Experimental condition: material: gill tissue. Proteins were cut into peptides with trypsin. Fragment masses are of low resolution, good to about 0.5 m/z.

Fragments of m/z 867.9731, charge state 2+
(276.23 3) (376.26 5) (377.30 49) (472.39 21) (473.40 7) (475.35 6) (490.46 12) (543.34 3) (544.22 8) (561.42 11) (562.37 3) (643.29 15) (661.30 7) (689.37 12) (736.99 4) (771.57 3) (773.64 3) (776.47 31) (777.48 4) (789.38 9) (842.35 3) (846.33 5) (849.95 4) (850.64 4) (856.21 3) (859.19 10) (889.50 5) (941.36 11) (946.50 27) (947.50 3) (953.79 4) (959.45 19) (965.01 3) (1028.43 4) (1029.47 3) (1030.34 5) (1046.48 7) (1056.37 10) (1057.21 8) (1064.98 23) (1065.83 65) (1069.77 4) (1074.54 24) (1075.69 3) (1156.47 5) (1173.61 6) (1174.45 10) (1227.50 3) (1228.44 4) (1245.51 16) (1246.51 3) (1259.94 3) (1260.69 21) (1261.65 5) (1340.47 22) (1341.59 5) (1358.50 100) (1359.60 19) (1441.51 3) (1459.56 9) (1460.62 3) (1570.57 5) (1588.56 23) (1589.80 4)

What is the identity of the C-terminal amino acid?
Lysine, symbol K.

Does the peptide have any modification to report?
Negative.

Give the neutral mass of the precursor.
It comes to 1733.932 Da, via (m/z − 1.00728) × 2.

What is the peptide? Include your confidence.
1. DFLVSVQGISQAITEK, almost certain, 99%

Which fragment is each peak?
m/z 276.23: y2
m/z 376.26: b3
m/z 377.30: y3
m/z 472.39: y4-H2O
m/z 473.40: y4-H2O+i
m/z 475.35: b4
m/z 490.46: y4
m/z 543.34: y5-H2O
m/z 561.42: y5
m/z 643.29: b6-H2O
m/z 661.30: b6
m/z 689.37: y6
m/z 736.99: y14^2
m/z 776.47: y7
m/z 777.48: y7+i
m/z 789.38: b7
m/z 846.33: b8
m/z 859.19: precursor-H2O^2
m/z 889.50: y8
m/z 941.36: b9-H2O
m/z 946.50: y9
m/z 947.50: y9+i
m/z 959.45: b9
m/z 1028.43: b10-H2O
m/z 1046.48: b10
m/z 1074.54: y10
m/z 1075.69: y10+i
m/z 1173.61: y11
m/z 1174.45: b11
m/z 1227.50: b12-H2O
m/z 1228.44: b12-NH3
m/z 1245.51: b12
m/z 1246.51: b12+i
m/z 1260.69: y12
m/z 1261.65: y12+i
m/z 1358.50: b13
m/z 1459.56: b14
m/z 1460.62: b14+i
m/z 1588.56: b15